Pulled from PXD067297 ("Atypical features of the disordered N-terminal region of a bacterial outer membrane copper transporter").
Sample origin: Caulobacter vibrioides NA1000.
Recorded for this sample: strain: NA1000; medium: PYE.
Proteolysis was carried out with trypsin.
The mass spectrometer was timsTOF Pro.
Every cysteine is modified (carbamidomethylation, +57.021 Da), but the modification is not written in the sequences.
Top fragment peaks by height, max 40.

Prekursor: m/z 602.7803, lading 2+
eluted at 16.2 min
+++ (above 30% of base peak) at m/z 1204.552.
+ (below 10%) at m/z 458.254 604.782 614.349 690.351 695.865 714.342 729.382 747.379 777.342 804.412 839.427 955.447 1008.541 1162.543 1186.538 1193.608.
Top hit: MTQDDRPWR, fairly confident, 90%
Modified residues: none
Molecular formula: C50H77N17O16S
Bonds covered: 3 of 8
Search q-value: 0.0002
Source protein: LasT-family rRNA methylase (CCNA_02605, A0A0H3CB27)
Protein positions: 166-174
Taxon: Caulobacter vibrioides
Order not shown by the fragments: M1-D4, P7-R9
Peak identities:
mz,ion
458.25,y3
614.35,y4
729.38,y5
955.45,y7-NH3
1204.55,parent